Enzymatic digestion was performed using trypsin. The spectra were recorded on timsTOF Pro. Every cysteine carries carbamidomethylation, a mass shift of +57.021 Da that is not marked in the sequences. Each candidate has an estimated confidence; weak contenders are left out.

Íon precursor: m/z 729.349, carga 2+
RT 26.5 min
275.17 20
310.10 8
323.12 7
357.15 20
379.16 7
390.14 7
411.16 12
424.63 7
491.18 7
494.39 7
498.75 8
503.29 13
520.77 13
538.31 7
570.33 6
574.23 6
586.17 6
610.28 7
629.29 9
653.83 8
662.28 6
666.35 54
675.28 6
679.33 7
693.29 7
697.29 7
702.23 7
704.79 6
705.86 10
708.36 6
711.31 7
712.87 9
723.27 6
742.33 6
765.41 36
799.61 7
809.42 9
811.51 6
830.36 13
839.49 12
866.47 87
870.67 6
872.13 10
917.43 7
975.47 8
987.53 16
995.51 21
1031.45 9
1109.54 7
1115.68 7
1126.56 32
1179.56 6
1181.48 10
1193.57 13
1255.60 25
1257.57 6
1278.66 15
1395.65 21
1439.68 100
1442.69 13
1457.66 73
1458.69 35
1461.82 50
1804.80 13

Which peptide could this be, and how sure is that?
TTEMETVYDLGAK, 0.99

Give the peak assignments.
  275.17 y3
  390.14 internal EME
  491.18 internal TEME
  503.29 y5
  574.23 b5-H2O
  666.35 y6
  675.28 b6-H2O
  765.41 y7
  866.47 y8
  995.51 y9
  1109.54 y10-NH3
  1126.56 y10
  1255.60 y11

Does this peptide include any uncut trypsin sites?
No site was missed.

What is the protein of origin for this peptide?
RuvB-like helicase (L915_08389, W2J4J4), residues 189 to 201; the same sequence is also encoded elsewhere (other genes: 2).

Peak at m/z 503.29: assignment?
The peak at m/z 503.29 is assigned to y5, which represents the last 5 residues (DLGAK), charge 1+.